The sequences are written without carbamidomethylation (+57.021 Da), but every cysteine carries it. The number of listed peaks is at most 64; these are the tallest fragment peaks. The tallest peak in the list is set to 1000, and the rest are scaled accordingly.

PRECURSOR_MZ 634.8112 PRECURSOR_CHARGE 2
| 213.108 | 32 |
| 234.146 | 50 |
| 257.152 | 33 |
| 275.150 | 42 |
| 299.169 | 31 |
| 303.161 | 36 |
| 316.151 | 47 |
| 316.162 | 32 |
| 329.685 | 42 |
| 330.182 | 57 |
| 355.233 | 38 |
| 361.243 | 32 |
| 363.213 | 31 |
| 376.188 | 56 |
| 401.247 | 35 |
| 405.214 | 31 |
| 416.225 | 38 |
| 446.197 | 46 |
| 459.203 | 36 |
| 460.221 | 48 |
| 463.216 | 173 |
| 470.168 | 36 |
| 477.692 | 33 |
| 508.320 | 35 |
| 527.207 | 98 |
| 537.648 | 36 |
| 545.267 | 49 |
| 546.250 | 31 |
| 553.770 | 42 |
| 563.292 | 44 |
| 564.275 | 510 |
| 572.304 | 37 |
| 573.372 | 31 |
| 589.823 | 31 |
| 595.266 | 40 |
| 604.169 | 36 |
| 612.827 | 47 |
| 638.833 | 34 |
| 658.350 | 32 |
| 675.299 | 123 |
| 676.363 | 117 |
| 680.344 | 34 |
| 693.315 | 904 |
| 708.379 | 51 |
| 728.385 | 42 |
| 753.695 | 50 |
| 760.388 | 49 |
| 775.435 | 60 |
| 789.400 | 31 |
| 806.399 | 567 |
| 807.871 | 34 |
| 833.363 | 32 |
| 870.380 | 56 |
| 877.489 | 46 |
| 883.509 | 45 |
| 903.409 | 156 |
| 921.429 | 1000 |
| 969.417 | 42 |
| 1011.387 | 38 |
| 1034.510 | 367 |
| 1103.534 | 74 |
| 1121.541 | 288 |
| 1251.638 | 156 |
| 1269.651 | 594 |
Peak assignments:
int SID 316.151
b3-H2O 330.182
y3 376.188
y4-NH3 446.197
b4 463.216
y5 564.275
y6-H2O 675.299
y6 693.315
b7 806.399
y8-H2O 903.409
y8 921.429
y9 1034.510
y10-H2O 1103.534
y10 1121.541
Assignment: FSIDLETSSNR, very high, 99%
Modified residues: none
Elemental formula: C53H85N15O21
Theoretical neutral mass: 1267.6044 Da
Mass error: +2.7 ppm
Matched intensity: 61%
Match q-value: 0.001
Observed mass: 1267.608 Da

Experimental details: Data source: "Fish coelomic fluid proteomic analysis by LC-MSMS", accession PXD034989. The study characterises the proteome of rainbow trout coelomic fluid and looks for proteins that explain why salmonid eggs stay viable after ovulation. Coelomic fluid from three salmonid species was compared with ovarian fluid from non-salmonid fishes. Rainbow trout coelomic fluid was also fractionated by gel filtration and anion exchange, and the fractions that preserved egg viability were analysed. Proteins were digested with trypsin. Instrument: timsTOF Pro.